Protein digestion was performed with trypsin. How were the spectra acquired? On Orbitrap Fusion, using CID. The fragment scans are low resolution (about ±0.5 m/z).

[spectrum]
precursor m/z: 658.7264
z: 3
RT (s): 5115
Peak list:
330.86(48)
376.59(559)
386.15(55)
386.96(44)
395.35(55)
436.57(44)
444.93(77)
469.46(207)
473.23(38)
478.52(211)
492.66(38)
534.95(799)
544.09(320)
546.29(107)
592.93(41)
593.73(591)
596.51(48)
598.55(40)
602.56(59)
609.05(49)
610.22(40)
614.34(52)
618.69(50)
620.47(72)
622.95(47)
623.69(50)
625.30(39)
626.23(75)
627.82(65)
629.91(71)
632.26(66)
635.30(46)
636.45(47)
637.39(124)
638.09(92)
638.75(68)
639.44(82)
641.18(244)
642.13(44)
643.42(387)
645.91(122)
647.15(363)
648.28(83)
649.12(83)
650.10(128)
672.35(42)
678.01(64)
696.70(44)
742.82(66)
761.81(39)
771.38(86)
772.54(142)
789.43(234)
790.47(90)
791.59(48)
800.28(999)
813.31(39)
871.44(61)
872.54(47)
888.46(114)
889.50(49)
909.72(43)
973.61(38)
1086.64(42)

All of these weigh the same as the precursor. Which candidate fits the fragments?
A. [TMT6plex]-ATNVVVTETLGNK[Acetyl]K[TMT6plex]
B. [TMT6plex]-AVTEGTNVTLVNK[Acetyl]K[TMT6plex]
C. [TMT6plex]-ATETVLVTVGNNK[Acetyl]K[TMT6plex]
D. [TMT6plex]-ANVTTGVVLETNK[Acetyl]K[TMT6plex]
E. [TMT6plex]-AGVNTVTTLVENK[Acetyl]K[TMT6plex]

Answer: E

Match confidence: 99%
Peaks accounted for:
b(9)-H2O++	534.95
b(9)++	544.09
y(2)	546.29
b(10)++	593.73
b(5)	672.35
b(6)	771.38
y(4)	789.43
y(4) iso1	790.47
b(13)++	800.28
y(5)-NH3	871.44
y(5)	888.46
y(5) iso1	889.50
b(8)	973.61
b(9)	1086.64